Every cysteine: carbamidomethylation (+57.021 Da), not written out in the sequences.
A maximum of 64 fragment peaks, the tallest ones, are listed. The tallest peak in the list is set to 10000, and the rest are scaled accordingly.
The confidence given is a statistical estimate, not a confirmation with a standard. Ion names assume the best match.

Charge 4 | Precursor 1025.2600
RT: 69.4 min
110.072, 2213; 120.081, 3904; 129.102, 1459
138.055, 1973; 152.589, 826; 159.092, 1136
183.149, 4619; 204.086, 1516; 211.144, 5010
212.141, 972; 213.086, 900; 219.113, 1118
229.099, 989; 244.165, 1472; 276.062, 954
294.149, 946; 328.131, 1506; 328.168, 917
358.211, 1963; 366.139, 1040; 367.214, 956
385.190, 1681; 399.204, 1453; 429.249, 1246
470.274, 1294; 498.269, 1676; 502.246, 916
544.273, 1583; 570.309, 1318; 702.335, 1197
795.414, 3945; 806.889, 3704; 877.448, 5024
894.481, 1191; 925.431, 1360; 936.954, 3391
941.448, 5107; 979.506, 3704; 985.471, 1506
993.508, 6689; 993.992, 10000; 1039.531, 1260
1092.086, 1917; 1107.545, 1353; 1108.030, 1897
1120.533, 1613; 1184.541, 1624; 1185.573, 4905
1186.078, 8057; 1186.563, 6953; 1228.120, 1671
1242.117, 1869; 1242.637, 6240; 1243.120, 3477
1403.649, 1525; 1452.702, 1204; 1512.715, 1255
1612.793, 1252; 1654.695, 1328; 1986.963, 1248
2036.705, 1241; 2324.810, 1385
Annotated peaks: y2 294.149 | y4 502.246 | y8 941.448 | y10 1184.541 | y14 1612.793 | y14 2+ 806.889 | b2 219.113 | b5 570.309 | b14 1403.649 | b14 2+ 702.335 | b19 1986.963 | b19 2+ 993.992 | b21 2+ 1108.030 | b23 2+ 1186.078 | b24 2+ 1242.637 | y1-H2O 129.102 | b12-H2O 1185.573 | b12-NH3 1186.563 | b19-NH3 2+ 985.471 | int IP-CO 183.149 | int IP 211.144 | int PD 213.086 | int PM 229.099 | int PMV 328.168 | int PLF 358.211 | int PMVG 385.190 | int GIPM 399.204 | int PLFA 429.249 | immonium H 110.072 | immonium F 120.081
Candidates:
1. AFITHGGAN[Deamidated]GIYEAIYHGIPMVGIPLFADQPDNIAHM[Oxidation]K with an M+2 precursor (very likely, 85%)
2. AFITHGGANGIYEAIYHGIPMVGIPLFADQPDNIAHM[Oxidation]K with an M+3 precursor (long shot, 5%)
Either deamidation, or the instrument picked a heavier isotope.
Backbone bonds with an ion: 11 of 37
Taxon: Homo sapiens
Observed mass: 4097.011 Da (M+2 peak)

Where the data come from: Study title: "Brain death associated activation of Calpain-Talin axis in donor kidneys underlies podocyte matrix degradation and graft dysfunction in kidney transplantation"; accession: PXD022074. The specimen is from Homo sapiens. Recorded for this sample: run type: fraction series; material: kidney cortex biopsy, pooled; fraction: gel slice 13. Digestion enzyme: trypsin. Instrument | Q Exactive HF.